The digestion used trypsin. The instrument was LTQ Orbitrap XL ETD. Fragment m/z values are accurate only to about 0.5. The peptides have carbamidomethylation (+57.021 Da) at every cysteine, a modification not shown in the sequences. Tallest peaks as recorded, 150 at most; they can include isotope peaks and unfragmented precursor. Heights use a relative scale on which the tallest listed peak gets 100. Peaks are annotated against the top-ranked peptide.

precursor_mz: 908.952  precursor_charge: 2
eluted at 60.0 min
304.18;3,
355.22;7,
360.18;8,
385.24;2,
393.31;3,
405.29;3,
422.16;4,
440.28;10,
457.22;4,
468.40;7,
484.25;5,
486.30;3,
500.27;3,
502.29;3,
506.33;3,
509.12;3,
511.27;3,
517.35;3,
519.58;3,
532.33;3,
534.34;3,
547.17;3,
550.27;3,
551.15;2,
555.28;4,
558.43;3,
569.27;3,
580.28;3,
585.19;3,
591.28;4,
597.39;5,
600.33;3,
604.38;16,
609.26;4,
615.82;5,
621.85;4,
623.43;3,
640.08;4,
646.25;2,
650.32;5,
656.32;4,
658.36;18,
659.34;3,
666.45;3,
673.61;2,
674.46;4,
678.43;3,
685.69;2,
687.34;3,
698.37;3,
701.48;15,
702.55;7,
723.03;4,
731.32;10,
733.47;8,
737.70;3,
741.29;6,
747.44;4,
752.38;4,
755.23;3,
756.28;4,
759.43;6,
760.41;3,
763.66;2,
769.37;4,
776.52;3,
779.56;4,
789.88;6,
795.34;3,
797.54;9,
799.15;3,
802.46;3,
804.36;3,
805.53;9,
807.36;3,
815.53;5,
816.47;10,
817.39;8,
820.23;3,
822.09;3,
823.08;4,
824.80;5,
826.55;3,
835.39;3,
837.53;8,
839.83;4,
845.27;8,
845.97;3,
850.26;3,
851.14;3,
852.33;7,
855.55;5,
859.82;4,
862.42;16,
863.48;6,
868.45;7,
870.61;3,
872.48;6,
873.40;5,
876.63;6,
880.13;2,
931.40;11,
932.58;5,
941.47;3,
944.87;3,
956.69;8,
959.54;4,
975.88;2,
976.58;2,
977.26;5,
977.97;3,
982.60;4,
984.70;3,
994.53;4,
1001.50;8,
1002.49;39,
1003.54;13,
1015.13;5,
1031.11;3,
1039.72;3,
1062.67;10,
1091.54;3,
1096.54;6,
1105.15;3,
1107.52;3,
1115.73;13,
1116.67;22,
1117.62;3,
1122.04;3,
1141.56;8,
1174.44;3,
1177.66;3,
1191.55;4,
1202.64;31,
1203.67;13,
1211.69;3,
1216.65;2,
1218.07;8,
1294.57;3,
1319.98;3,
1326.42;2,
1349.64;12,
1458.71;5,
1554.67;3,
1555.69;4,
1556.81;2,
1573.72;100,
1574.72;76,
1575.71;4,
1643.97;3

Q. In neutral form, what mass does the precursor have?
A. A neutral mass of 1815.889 Da follows from (m/z − 1.00728) × 2.

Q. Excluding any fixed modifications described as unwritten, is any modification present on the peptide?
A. Yes, the following: cyclisation to pyroglutamate on the N-terminus.

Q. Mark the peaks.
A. 600.33: y5; 701.48: y6 +T; 816.47: y7 +D; 931.40: y8 +D; 1002.49: y9 +A; 1115.73: y10 +L; 1202.64: y11 +S; 1349.64: y12 +F; 355.22: b3 +(-17.03)-QKD; 468.40: b4 +I; 815.53: b7 +FSL; 1001.50: b9 +AD; 1116.67: b10 +D; 1458.71: b13 +TQI; 1573.72: b14 +D; 597.39: b5-H2O; 797.54: b7-H2O; 868.45: b8-H2O; 1555.69: b14-H2O; 440.28: a4; 674.46: a6; 932.58: y8 M+1; 1003.54: y9 M+1; 1117.62: b10 M+1; 1203.67: y11 M+1; 1574.72: b14 M+1

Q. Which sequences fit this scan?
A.
#1 (-17.03)-QKDIFSLADDTQIDPK: 99%

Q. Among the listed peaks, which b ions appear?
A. b3, b4, b7, b9, b10, b13 and b14.

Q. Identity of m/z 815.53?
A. The ion observed at m/z 815.53 is b7. It represents the first 7 residues (QKDIFSL), charge 1+.

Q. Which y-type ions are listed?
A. y5, y6, y7, y8, y9, y10, y11 and y12.